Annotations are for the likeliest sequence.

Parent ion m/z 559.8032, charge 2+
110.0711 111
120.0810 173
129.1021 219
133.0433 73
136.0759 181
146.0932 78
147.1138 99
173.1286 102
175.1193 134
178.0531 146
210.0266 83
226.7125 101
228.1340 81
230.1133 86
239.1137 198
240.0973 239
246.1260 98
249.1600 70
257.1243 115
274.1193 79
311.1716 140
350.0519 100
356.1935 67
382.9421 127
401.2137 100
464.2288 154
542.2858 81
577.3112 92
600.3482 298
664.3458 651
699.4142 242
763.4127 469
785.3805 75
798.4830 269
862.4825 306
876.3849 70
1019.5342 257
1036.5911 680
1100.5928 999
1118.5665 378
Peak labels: 175.1193 y1; 239.1137 b2-H2O; 240.0973 b2-NH3; 257.1243 b2; 356.1935 b3; 464.2288 y4; 577.3112 y5; 600.3482 y6-CH4SO; 664.3458 y6; 699.4142 y7-CH4SO; 763.4127 y7; 798.4830 y8-CH4SO; 862.4825 y8
Proposed peptide: QQVVSLAAM[Oxidation]R
Est. probability: 0.99
Modifications: oxidation on M9
Formula: C46H83N15O15S
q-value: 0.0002
Order not shown by the fragments: A7-M9

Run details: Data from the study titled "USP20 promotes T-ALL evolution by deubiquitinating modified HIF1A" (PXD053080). Material from Homo sapiens was analysed. Digestion enzyme: trypsin. Note that the instrument was Orbitrap Exploris 480. Processing: isotope clusters collapsed and converted to charge 1; other peaks left as measured.